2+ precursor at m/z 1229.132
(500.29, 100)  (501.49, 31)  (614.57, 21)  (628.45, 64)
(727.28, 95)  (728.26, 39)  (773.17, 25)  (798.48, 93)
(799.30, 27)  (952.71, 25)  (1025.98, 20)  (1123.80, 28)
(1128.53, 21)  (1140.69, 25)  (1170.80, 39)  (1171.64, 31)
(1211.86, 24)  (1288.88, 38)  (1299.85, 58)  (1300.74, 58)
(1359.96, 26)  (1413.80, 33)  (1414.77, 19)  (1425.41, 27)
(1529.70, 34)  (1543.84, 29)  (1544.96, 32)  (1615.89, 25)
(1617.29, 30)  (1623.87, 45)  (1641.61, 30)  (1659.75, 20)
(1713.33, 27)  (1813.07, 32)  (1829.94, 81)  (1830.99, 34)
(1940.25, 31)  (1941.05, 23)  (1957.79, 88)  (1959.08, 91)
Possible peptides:
1. SNNNGATLAAMLEATSLAVQPDLR | strong, 90%
Modifications: none | Calculated monoisotopic mass: 2456.2329 Da | Backbone bonds with an ion: 8 of 23 | Species: Escherichia coli | Neutral mass: 2456.249 Da
Ions assigned:
- 500.29: y4
- 628.45: y5
- 727.28: y6
- 798.48: y7
- 1170.80: y11
- 1299.85: y12
- 1543.84: y14
- 1128.53: y22++
- 1659.75: b17
- 1829.94: b19
- 1957.79: b20
- 1140.69: b12-H2O
- 728.26: y6 isotope
- 799.30: y7 isotope
- 1171.64: y11 isotope
- 1300.74: y12 isotope
- 1544.96: y14 isotope
- 1830.99: b19 isotope

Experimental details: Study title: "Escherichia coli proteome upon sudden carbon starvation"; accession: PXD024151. The sample originates from Escherichia coli. Recorded for this sample: material: cells. For digestion, trypsin was used. The peptide ions were fragmented by CID; the mass spectrometer was LTQ Orbitrap Elite. Fragment masses are of low resolution, good to about 0.5 m/z.